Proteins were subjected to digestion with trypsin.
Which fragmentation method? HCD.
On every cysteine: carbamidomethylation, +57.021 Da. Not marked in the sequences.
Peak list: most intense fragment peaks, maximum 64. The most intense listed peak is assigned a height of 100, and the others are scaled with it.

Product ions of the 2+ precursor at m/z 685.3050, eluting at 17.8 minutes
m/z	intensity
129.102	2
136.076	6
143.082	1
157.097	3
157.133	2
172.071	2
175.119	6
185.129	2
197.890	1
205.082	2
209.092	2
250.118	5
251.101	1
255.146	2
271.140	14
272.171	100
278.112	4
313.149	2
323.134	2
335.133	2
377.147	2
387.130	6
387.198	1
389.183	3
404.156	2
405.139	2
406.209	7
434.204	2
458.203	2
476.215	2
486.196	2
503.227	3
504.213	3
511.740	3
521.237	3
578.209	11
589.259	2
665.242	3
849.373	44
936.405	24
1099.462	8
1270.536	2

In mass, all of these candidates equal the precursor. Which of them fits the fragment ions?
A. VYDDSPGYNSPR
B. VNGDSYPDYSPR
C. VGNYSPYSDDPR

C, VGNYSPYSDDPR. How many b and y ions does each candidate match? 3 for A, 5 for B and 12 for C.

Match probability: 99%
Peak assignments: 129.102 [a2], 136.076 [Imm-Y], 157.097 [b2], 172.071 [GN internal], 175.119 [y1], 250.118 [NY-28 internal], 251.101 [YS internal], 255.146 [y2-17], 271.140 [b3], 272.171 [y2], 278.112 [NY internal], 335.133 [GNY internal], 387.198 [y3], 406.209 [a4], 434.204 [b4], 503.227 [b5-18], 504.213 [b5-17], 521.237 [b5], 578.209 [PYSDD internal], 589.259 [y5], 849.373 [y7], 936.405 [y8], 1099.462 [y9], 1270.536 [y11]